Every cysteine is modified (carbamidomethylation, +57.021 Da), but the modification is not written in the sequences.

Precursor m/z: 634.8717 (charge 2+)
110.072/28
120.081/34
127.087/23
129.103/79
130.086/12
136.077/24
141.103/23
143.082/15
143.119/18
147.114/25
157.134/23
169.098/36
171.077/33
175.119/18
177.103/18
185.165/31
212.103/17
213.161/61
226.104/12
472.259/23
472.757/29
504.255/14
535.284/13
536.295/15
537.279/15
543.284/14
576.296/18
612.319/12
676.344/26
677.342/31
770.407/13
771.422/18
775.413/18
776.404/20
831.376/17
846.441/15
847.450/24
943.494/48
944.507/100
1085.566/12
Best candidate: LVIPAVTAANSGR, probability 99%
Modifications: none
Calculated mass: 1267.7248 Da
Mass error: +3.2 ppm
Protein's organism: Pogona vitticeps
Measured neutral mass: 1267.729 Da
Interpreted peaks: 175.12 y1; 504.26 y5; 676.34 y7; 775.41 y8; 846.44 y9; 943.49 y10; 472.26 y10^2; 213.16 b2; 185.17 a2

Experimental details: Species listed for the study: Anolis carolinensis and Pogona vitticeps. The sample: material: back skin. Proteins were subjected to digestion with trypsin. Acquisition details: instrument Orbitrap Exploris 480, fragmentation HCD.